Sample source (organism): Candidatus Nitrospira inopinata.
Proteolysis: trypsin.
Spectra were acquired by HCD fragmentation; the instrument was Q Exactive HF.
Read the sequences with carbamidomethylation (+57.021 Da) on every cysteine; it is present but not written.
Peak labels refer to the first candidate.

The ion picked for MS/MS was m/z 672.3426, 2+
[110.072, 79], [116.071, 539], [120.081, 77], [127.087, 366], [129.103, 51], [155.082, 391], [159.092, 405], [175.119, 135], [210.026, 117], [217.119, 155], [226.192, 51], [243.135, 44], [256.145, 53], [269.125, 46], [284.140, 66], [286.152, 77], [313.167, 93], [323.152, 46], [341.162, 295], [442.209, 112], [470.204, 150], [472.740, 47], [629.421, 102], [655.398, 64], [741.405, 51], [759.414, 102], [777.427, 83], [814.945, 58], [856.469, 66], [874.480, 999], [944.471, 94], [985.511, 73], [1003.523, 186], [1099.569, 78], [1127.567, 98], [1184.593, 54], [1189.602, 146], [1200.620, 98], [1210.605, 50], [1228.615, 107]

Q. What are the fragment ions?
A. 116.071 (y1), 217.119 (y2), 777.427 (y7), 874.480 (y8), 1003.523 (y9), 1189.602 (y10), 155.082 (b2), 341.162 (b3), 470.204 (b4), 1127.567 (b10), 1228.615 (b11), 759.414 (y7-H2O), 856.469 (y8-H2O), 985.511 (y9-H2O), 323.152 (b3-H2O), 1210.605 (b11-H2O), 127.087 (a2), 313.167 (a3), 442.209 (a4), 1099.569 (a10), 1200.620 (a11), 256.145 (internal PW-CO), 284.140 (internal PW), 120.081 (imm F), 159.092 (imm W)

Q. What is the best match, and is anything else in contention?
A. {"GPWEPVRTGFTP": "99%"}

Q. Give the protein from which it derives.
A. Nitrite oxidoreductase, alpha subunit (nxrA, A0A0S4KRS1), residues 1114 to 1125.

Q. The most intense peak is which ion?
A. The peak at m/z 874.480 is the ion y8, which here means the last 8 residues (PVRTGFTP), charge 1+.

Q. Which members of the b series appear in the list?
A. b2, b3, b4, b10 and b11.